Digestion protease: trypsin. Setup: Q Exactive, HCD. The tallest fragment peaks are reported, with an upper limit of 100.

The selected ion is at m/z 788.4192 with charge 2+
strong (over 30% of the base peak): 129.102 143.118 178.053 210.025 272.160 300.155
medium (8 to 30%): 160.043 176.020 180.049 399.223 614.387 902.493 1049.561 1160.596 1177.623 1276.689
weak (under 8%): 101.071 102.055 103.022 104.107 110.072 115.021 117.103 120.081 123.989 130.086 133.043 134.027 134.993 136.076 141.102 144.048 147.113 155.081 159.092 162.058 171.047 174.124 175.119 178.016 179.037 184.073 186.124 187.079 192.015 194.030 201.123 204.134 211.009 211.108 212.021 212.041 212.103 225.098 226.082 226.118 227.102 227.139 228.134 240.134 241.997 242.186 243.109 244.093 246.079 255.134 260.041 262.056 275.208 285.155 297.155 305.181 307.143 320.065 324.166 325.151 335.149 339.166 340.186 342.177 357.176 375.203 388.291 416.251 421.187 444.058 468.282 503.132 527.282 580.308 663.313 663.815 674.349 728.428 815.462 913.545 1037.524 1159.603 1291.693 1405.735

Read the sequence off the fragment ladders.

The precursor sits at m/z 788.4192 with charge 2+, so the neutral mass is 1574.824 Da.

Take water plus a proton (19.018) as the start and read the y series from the C-terminus:
y1 147.113: +128.095 = K
y2 275.208: +128.095 = K
y3 388.291: +113.083 = L/I
y5 614.387: +226.096 = perhaps E + P (order unknown)
y6 728.428: +114.041 = N
y7 815.462: +87.034 = S
y8 902.493: +87.031 = S
y9 1049.561: +147.068 = F
y10 1177.623: +128.062 = Q
y11 1276.689: +99.066 = V
y12 1405.735: +129.046 = E
Remaining mass between the last y ion and MH+: 170.10 = L/I with the terminal +57.02

Beginning at a proton (1.007), read the b ions from the N-terminus:
b2 300.155: +299.148 = perhaps L/I + W (order unknown)
b3 399.223: +99.068 = V
b4 527.282: +128.059 = Q
b5 674.349: +147.067 = F

What the steps support is (cam)-LEVQFSSN<226.096>LKK; they leave the rest open. L stands for leucine or isoleucine, which have the same mass.

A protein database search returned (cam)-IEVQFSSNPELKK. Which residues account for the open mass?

PE accounts for the 226.096 gap (calc. 226.095).
Calculated mass 1574.830 Da; observed 1574.824 Da.

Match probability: 85%
Assigned peaks: y1+ +K (147.113), y2+ +K (275.208), y3+ +L (388.291), y5+ +PE (614.387), y6+ +N (728.428), y7+ +S (815.462), y8+ +S (902.493), y9+ +F (1049.561), y10+ +Q (1177.623), y11+ +V (1276.689), y12+ +E (1405.735), b2+ +(cam)-IE (300.155), b3+ +V (399.223), b4+ +Q (527.282), b5+ +F (674.349), y1-H2O+ (129.102), y1-NH3+ (130.086), y10-H2O+ (1159.603), y10-NH3+ (1160.596), y10-H2O++ (580.308), a1+ (143.118), a2+ (272.160), internal-NP (212.103), internal-PE (227.102), internal-VQ (228.134), internal-LK (242.186), internal-EVQ-H2O (339.166), internal-PEL (340.186), internal-EVQ (357.176), internal-VQF (375.203), internal-PELK (468.282), imm. Q (101.071), imm. E (102.055), imm. F (120.081)